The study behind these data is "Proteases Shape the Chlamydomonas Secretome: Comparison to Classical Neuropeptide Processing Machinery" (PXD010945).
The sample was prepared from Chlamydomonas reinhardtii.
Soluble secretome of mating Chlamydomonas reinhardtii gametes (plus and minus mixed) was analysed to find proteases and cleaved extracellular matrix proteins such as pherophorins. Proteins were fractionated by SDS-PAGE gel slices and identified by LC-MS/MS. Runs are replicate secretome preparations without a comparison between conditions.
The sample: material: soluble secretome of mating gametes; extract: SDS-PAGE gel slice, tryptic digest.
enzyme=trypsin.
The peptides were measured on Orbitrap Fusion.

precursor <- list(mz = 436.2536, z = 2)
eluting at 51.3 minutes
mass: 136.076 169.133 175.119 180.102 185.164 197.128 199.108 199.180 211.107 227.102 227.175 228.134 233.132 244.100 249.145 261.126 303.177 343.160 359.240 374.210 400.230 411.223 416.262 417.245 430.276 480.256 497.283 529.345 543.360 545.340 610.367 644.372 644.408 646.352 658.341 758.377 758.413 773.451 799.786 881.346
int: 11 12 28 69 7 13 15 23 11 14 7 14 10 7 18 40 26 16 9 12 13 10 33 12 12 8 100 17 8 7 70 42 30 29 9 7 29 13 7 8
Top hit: LNDLIAGR
P(correct): 0.99
Formula: C37H66N12O12
Monoisotopic mass: 870.4923 Da
Mass error: +0.4 ppm
Share of listed intensity explained: 26%
Cleavages seen: 6 of 7
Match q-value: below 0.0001
From protein: Protein kinase domain-containing protein (CHLRE_07g337300v5, A0A2K3DKA8)
Organism: Chlamydomonas reinhardtii
Order taken from the database: A6-G7
Ions assigned: 175.119: y1; 211.107: b2-NH3; 228.134: b2; 303.177: y3; 343.160: b3; 416.262: y4; 529.345: y5; 644.372: y6; 758.413: y7
Probably mixed in: LM(+15.99)LPPGAR, 2+, precursor 435.75. Ions: 261.126: b2; 374.210: b3; 400.230: y4; 497.283: y5; 610.367: y6